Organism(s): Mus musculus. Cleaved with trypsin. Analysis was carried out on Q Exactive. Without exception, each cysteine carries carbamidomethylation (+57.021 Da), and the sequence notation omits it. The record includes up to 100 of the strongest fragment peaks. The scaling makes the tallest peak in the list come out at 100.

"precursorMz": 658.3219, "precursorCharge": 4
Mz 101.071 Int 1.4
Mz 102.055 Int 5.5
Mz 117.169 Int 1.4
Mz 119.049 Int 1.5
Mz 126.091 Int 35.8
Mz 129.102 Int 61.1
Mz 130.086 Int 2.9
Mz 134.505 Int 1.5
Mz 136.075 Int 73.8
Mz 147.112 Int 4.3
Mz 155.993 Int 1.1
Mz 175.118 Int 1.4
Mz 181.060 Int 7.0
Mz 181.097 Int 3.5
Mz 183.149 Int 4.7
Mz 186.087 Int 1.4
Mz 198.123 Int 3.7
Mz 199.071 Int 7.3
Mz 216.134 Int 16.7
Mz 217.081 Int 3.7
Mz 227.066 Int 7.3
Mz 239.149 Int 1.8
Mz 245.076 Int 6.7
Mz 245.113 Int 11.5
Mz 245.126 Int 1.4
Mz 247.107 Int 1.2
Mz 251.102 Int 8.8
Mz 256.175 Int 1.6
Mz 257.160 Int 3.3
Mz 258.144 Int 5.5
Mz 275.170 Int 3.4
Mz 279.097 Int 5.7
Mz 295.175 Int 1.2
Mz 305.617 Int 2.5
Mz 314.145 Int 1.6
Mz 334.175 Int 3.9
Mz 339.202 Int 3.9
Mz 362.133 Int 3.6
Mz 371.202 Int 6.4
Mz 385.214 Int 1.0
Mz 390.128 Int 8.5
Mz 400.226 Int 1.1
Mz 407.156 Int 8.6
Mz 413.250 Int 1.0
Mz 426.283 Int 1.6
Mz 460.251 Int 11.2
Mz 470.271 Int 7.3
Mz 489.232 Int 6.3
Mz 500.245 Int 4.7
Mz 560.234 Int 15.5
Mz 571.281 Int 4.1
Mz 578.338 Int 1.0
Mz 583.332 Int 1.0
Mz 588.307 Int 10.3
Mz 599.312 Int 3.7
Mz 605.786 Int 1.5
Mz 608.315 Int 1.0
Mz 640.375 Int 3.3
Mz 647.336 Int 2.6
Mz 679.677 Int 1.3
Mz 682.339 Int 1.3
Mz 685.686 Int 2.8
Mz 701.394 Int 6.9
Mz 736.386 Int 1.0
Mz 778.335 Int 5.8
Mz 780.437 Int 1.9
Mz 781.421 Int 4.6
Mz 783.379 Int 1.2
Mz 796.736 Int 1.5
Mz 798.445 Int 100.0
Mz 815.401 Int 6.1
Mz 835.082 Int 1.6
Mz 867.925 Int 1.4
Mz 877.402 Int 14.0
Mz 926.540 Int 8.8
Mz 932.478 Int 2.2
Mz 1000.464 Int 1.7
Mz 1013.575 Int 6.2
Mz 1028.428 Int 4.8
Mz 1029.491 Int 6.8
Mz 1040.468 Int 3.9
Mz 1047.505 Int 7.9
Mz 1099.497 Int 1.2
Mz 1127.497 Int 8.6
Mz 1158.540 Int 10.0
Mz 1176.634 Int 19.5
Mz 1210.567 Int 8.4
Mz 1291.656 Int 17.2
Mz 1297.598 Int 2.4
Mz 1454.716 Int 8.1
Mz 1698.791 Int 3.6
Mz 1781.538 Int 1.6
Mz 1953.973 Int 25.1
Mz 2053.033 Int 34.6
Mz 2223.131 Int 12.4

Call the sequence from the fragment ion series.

The precursor, m/z 658.3219 with charge state 4+, has neutral mass 2629.258 Da.

y series, reading in from the C-terminus, initial value water plus a proton (19.018):
y1 147.112: +128.094 = K
y2 275.170: +128.058 = Q
y4 460.251: +185.081 = possibly A + N, or G + Q
y5 588.307: +128.056 = Q
y6 701.394: +113.087 = L/I
y7 798.445: +97.051 = P
y8 926.540: +128.095 = K
y9 1013.575: +87.035 = S
y10 1176.634: +163.059 = Y
y11 1291.656: +115.022 = D
y12 1454.716: +163.060 = Y
y14 1698.791: +244.075 = possibly D + E, or M(+15.99) + P
y16 1953.973: +255.182 = possibly R + V
y17 2053.033: +99.060 = V
y 2223.131: +170.098 = possibly A + V, or G + L/I
Delta (MH+ - last y): 407.13 = an unresolved gap

b fragments, read from the N-terminus, starting with one proton (1.007):
b2 245.076: +244.069 = possibly D + E, or M(+15.99) + P
b 932.478: +687.402 = an unresolved gap
b 1047.505: +115.027 = D

The complement of y 2223.131 lies 163.07 from b 245.076: Y
The complement of y 1454.716 lies 129.05 from b 1047.505: E

The steps fix [244.069 Da]Y[170.098 Da]V[255.182 Da]DEYDYSKPLQ[185.081 Da]QK, where a mass stands for residues that they leave open. Any L could be I.

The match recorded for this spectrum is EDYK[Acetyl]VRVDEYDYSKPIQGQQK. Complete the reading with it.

- ED: calculated 244.070, observed 244.069
- K[Acetyl]: calculated 170.106, observed 170.098
- RV: calculated 255.170, observed 255.182
- GQ: calculated 185.080, observed 185.081
Total: 2629.266 Da calculated, 2629.258 Da from the precursor.

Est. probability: 99%
Peaks accounted for: imm Q 101.071, a1+ 102.055, imm K(ac)-NH3 126.091, y1-H2O+ 129.102, y1-NH3+ 130.086, imm Y 136.075, y1+ 147.112, QG internal 186.087, SK-H2O internal 198.123, SK internal 216.134, a2+ 217.081, b2-H2O+ 227.066, b2+ 245.076, YS internal 251.102, VR internal 256.175, y2-H2O+ 257.160, y2-NH3+ 258.144, y2+ 275.170, DY internal 279.097, QGQ internal 314.145, YK[Acetyl] internal 334.175, PIQ internal 339.202, RVD internal 371.202, b3-H2O+ 390.128, K[Acetyl]VR internal 426.283, y4+ 460.251, VRVD internal 470.271, RVDE internal 500.245, b4-H2O+ 560.234, y5-NH3+ 571.281, y5+ 588.307, y6+ 701.394, y7-NH3+ 781.421, y13-H2O++ 783.379, y7+ 798.445, b6-H2O+ 815.401, y8+ 926.540, b7+ 932.478, y9+ 1013.575, b8-H2O+ 1029.491, b8+ 1047.505, b9-H2O+ 1158.540, y10+ 1176.634, y11+ 1291.656, y12+ 1454.716, y14+ 1698.791, y16+ 1953.973, y17+ 2053.033, y18+ 2223.131